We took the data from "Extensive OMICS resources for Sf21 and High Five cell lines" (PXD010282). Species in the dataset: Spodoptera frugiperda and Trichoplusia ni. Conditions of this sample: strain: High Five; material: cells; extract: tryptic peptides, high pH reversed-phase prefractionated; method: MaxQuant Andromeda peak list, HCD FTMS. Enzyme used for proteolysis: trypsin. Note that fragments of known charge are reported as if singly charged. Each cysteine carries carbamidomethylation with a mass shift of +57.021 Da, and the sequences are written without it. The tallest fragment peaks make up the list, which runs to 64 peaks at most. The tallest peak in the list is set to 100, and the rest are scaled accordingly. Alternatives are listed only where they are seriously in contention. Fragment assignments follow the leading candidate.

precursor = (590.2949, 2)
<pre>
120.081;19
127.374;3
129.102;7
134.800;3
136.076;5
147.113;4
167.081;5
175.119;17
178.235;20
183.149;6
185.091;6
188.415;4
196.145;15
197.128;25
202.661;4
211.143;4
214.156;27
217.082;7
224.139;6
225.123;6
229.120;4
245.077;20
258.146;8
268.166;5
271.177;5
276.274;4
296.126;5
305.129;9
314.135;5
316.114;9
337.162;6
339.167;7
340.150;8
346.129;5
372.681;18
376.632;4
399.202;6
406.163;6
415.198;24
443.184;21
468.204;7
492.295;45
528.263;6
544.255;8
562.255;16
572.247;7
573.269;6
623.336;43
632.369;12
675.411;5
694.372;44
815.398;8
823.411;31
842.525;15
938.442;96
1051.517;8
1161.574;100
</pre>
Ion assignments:
175.119,y1 +R
492.295,y4 +GFL
623.336,y5 +M
694.372,y6 +A
823.411,y7 +E
938.442,y8 +D
1051.517,y9 +L
271.177,y2-NH3
224.139,b2-H2O
225.123,b2-NH3
339.167,b3-H2O
340.150,b3-NH3
468.204,b4-H2O
214.156,a2
217.082,int(DE-CO)
229.120,int(LD)
245.077,int(DE)
316.114,int(DEA)
120.081,Imm-F
Peptide matches: {"QLDEAMGFLR": 0.99}
Modified residues: none
Molecular formula: C51H82N14O16S
Calculated mass: 1178.5754 Da
Mass error: -0.1 ppm
Backbone bonds with an ion: 7 of 9
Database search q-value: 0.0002
Source protein: Protein daughterless isoform X1 (LOC113504282, A0A7E5WNP4)
Location: 366-375
Taxon: Trichoplusia ni
Precursor neutral mass: 1178.575 Da
Order taken from the database: G7-L9